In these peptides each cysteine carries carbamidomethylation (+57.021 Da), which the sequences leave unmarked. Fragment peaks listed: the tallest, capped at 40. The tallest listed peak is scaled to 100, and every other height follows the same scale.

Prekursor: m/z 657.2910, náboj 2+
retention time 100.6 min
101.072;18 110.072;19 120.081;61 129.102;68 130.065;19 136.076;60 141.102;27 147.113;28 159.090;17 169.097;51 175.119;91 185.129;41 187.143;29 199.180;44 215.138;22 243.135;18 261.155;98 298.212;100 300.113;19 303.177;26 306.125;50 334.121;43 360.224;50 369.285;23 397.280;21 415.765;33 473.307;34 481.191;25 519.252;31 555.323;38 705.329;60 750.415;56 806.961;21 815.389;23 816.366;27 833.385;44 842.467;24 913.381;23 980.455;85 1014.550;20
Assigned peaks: 175.119: y1 +R; 303.177: y2 +Q; 519.252: y4 +SE; 705.329: y5 +W; 833.385: y6 +Q; 980.455: y7 +F; 334.121: b2 +M(+15.99)W; 481.191: b3 +F; 816.366: y6-NH3; 306.125: a2; 101.072: imm Q; 120.081: imm F; 159.090: imm W
Call: M(+15.99)WFQWSEQR
Assignment confidence: 0.99
Alternative assignments: none
Elemental formula: C60H80N16O16S | Theoretical neutral mass: 1312.5659 Da | Share of listed intensity explained: 37% | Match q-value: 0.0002 | Organism: Mus musculus | Residues whose order the peaks leave open: M1-W2, S6-E7

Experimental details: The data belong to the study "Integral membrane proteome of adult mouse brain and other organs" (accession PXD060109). Sample organism: Mus musculus. Sample conditions: genotype: wild type; material: intestine; extract: integral membrane fraction (carbonate-extracted); time: adult. Protein digestion was performed with trypsin.